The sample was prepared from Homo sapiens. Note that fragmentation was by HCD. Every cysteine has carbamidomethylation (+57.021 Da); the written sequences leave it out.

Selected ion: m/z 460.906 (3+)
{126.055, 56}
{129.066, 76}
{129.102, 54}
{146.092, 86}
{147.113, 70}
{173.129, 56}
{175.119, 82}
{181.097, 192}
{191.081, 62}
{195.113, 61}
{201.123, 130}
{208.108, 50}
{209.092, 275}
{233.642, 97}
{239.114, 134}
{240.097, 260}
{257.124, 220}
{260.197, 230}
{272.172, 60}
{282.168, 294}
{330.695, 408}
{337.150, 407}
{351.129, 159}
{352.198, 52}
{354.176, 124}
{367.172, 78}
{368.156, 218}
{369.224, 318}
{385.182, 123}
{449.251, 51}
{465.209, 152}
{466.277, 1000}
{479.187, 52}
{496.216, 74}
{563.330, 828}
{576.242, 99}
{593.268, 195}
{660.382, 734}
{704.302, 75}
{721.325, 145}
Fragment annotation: 175.119 = y(1)+ +R; 272.172 = y(2)+ +P; 369.224 = y(3)+ +P; 466.277 = y(4)+ +P; 233.642 = y(4)++; 563.330 = y(5)+ +P; 282.168 = y(5)++; 660.382 = y(6)+ +P; 330.695 = y(6)++; 209.092 = b(2)+ +(pyro)-QP; 337.150 = b(3)+ +Q; 465.209 = b(4)+ +Q; 593.268 = b(5)+ +Q; 721.325 = b(6)+ +Q; 352.198 = y(3)-NH3+; 449.251 = y(4)-NH3+; 191.081 = b(2)-H2O+; 576.242 = b(5)-NH3+; 704.302 = b(6)-NH3+; 181.097 = a(2)+; 195.113 = int PP; 257.124 = int QQ; 354.176 = int PQQ; 385.182 = int QQQ
Match: (pyro)-QPQQQQPPPPPR
Probability correct: 99%
PTMs: cyclisation to pyroglutamate on the N-terminus | Calculated monoisotopic mass: 1379.6946 Da | Intensity explained: 77% | Cleavages seen: 10 of 11 | Protein: H2.0-like homeobox protein (HLX, Q14774) | Protein positions: 132-143